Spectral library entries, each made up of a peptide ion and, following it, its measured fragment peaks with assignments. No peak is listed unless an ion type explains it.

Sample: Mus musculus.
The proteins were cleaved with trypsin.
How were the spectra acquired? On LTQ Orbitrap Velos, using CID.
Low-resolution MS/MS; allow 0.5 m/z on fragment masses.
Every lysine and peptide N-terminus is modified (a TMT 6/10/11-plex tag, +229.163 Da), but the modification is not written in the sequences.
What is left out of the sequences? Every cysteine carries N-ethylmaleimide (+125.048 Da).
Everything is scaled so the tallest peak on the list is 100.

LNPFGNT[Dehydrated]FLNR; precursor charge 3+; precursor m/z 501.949
<peaks>
175.12|6 y1
277.69|30 b3++
289.23|5 y2
316.73|13 y5++
373.64|24 y6++
402.28|34 y3
457.30|100 b2
458.23|14 b2 M+1
524.45|11 y9++
549.29|13 y4
599.36|27 b9-H2O++
701.43|18 b4
746.38|14 y6
747.40|6 y6 M+1
758.40|11 b5
803.41|70 y7
804.37|40 y7 M+1
</peaks>
Confidence: probable